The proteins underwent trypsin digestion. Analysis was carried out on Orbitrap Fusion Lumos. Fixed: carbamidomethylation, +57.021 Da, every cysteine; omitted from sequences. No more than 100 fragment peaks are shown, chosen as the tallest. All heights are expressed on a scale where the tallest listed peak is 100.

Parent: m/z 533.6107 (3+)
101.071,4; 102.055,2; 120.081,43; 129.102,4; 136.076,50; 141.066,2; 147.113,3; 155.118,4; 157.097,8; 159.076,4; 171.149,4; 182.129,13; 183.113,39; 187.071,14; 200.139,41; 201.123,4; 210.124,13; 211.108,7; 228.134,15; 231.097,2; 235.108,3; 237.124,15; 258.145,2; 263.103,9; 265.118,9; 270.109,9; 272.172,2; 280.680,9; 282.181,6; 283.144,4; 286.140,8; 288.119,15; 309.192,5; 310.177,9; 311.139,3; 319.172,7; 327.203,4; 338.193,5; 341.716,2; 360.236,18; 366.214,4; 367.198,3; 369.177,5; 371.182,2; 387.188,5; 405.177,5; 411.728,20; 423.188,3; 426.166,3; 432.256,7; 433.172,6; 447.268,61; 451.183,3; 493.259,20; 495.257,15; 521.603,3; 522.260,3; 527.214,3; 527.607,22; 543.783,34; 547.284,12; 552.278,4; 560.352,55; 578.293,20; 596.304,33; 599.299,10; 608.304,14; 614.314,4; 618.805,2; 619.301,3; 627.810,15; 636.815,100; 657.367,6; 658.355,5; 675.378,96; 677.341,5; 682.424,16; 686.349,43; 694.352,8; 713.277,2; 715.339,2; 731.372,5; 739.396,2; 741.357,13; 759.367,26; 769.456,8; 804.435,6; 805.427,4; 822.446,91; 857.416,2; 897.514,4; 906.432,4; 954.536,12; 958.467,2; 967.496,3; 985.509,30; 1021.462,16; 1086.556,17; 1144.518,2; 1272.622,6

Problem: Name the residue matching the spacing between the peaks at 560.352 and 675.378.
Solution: gap=115.026; residue=aspartate (D); residue mass=115.027

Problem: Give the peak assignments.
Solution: y1 = 147.113, y3 = 360.236, y4 = 447.268, y5 = 560.352, y5²⁺ = 280.680, y6 = 675.378, y6²⁺ = 338.193, y7 = 822.446, y7²⁺ = 411.728, y8 = 985.509, y8²⁺ = 493.259, y9 = 1086.556, y9²⁺ = 543.783, y10²⁺ = 608.304, y11 = 1272.622, y11²⁺ = 636.815, y12²⁺ = 686.349, b2 = 228.134, b3 = 327.203, b6 = 614.314, y1-H2O = 129.102, y6-H2O = 657.367, y6-NH3 = 658.355, y7-H2O = 804.435, y7-NH3 = 805.427, y8-H2O = 967.496, y10-H2O²⁺ = 599.299, y11-H2O²⁺ = 627.810, y12-H2O²⁺ = 677.341, b2-H2O = 210.124, b2-NH3 = 211.108, b3-H2O = 309.192, b3-NH3 = 310.177, b4-H2O = 366.214, b4-NH3 = 367.198, b5-H2O = 495.257, b6-H2O = 596.304, b7-H2O = 759.367, b8-H2O = 906.432, b9-H2O = 1021.462, a1 = 101.071, a2 = 200.139, prec-H2O³⁺ = 527.607, int VG = 157.097, int GE-CO = 159.076, int LS-H2O = 183.113, int GE = 187.071, int LS = 201.123, int ET = 231.097, int FD-CO = 235.108, int TY-CO = 237.124, int LSG = 258.145, int FD = 263.103, int TY = 265.118, int GET-H2O = 270.109, int YF-CO = 283.144, int VGE = 286.140, int GET = 288.119, int YF = 311.139, int VGET = 387.188, int YFD = 426.166, int GETY = 451.183, int TYFD = 527.214, immonium E = 102.055, immonium F = 120.081, immonium Y = 136.076

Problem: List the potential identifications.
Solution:
  QVVGETYFDLSGRK (near certain, 99%)

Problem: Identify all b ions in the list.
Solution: b2, b3 and b6.

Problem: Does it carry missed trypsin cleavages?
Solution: The sequence shows 1: after R13.

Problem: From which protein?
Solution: Lipocalin-like domain-containing protein (CLI71_10665, A0A2A6EDI5), residues 215 to 228 (other genes whose proteins hold it: 2).

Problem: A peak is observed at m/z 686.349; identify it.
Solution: The peak at m/z 686.349 comes from y12²⁺, that is, the last 12 residues (VGETYFDLSGRK), charge 2+.